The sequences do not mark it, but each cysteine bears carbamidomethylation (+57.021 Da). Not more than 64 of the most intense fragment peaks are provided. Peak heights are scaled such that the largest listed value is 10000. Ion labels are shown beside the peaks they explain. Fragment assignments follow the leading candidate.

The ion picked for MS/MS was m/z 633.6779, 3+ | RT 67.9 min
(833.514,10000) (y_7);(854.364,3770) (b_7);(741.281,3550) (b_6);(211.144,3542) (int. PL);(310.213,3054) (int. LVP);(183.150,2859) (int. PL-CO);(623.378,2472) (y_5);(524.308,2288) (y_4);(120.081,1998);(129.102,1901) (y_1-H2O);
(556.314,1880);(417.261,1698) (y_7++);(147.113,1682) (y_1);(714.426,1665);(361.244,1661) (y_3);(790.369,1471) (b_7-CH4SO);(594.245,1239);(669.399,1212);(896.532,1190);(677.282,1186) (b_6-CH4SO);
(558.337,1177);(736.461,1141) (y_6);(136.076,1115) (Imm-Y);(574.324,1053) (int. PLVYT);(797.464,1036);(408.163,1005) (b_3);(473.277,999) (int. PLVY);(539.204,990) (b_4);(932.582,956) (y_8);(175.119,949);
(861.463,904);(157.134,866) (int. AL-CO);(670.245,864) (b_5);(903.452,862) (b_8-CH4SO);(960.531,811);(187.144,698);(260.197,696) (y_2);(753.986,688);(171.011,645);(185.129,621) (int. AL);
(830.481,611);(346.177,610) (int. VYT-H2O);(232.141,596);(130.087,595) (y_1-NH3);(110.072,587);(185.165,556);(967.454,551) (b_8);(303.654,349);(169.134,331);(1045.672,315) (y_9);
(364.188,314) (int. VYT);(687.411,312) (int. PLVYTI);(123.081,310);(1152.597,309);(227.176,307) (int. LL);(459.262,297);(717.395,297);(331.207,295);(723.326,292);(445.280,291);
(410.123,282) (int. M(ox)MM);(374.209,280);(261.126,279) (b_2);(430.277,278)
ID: M(ox)LM(ox)MMALLVPLVYTIK
Match probability: 95%
Protein: Cytochrome c1, heme protein, mitochondrial (CYC1, P08574) | Position in protein: 292-307 | Taxon: Homo sapiens

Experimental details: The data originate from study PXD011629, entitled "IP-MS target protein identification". Experimental condition: material: SDS-PAGE gel band of immunoprecipitate; treatment: immunoprecipitation with monoclonal antibody; extract: antibody pull-down, in-gel digest. The proteins had been digested by trypsin. The experiment used HCD for fragmentation.